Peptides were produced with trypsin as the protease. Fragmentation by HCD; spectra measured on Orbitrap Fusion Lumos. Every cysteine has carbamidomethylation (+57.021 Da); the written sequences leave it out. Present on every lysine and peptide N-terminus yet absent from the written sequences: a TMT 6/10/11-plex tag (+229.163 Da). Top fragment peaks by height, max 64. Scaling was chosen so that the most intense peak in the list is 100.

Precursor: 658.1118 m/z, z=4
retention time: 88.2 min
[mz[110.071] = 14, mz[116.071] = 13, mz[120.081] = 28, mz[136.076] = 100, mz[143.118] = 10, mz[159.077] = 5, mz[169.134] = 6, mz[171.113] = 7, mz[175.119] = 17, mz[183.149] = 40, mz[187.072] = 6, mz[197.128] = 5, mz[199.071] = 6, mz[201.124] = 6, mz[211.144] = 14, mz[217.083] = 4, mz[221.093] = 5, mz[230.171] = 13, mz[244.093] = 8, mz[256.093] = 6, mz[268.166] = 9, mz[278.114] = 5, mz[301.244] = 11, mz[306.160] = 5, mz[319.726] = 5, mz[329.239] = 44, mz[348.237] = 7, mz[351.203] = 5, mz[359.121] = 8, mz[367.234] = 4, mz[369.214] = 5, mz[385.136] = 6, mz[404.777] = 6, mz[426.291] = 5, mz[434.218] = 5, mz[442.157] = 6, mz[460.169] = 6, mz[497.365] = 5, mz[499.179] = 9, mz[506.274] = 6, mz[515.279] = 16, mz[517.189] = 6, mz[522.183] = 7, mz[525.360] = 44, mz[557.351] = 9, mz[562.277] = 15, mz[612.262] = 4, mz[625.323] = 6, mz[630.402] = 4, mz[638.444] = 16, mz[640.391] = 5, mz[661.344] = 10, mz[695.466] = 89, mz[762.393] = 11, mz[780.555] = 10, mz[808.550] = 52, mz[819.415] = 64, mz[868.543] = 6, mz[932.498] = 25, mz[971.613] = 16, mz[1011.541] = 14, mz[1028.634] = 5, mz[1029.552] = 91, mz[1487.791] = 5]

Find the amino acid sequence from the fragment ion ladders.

With m/z 658.1118 and charge 4+, the precursor has a neutral mass of 2628.418 Da.

Reading the y ions from the C-terminus, with water plus a proton (19.018) as the start:
y1 175.119: +156.101 = R
y2 306.160: +131.041 = M
y3 434.218: +128.058 = Q
y4 562.277: +128.059 = Q
y5 661.344: +99.067 = V
y6 762.393: +101.049 = T
y7 819.415: +57.022 = G
y8 932.498: +113.083 = L/I
y9 1029.552: +97.054 = P
From the final y ion to the whole peptide (MH+): 1599.87 = an unread stretch

The b series is read from the N-terminus and starts from a proton (1.007):
b1 329.239: +328.232 = V with the terminal +229.16
b2 426.291: +97.052 = P
b3 525.360: +99.069 = V
b4 638.444: +113.084 = L/I
b5 695.466: +57.022 = G
b6 808.550: +113.084 = L/I
b7 971.613: +163.063 = Y
b8 1028.634: +57.021 = G
b? 1487.791: +459.157 = an unread stretch

Joining the ladders at b 1487.791 and y 1029.552: 113.09 = L/I

Putting the steps together: VPVLGLYG{459.157}LPLGTVQQMR. This is not a full sequence. L = Leu or Ile.

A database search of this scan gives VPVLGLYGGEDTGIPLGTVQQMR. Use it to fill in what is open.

The gap of 459.157 is GEDTG, calculated 459.160.
Calculated mass 2628.415 Da; observed 2628.418 Da.

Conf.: 99%
Assigned peaks:
- y_1, 175.119
- y_2, 306.160
- y_3, 434.218
- y_4, 562.277
- y_5, 661.344
- y_6, 762.393
- y_7, 819.415
- y_8, 932.498
- y_9, 1029.552
- y_9²⁺, 515.279
- b_1, 329.239
- b_2, 426.291
- b_3, 525.360
- b_4, 638.444
- b_5, 695.466
- b_6, 808.550
- b_7, 971.613
- b_8, 1028.634
- b_13, 1487.791
- y_9-H2O, 1011.541
- y_9-H2O²⁺, 506.274
- a_1, 301.244
- a_3, 497.365
- a_6, 780.555
- int. LG-CO, 143.118
- int. TG, 159.077
- int. PV-CO, 169.134
- int. LG, 171.113
- int. IP-CO, 183.149
- int. GE, 187.072
- int. PV, 197.128
- int. DT-H2O, 199.071
- int. TV, 201.124
- int. IP, 211.144
- int. DT, 217.083
- int. YG, 221.093
- int. GGE, 244.093
- int. GIP, 268.166
- int. YGG, 278.114
- int. GGED, 359.121
- int. PVLG, 367.234
- int. TGIP, 369.214
- imm(Y), 136.076
- cleaved tag, 230.171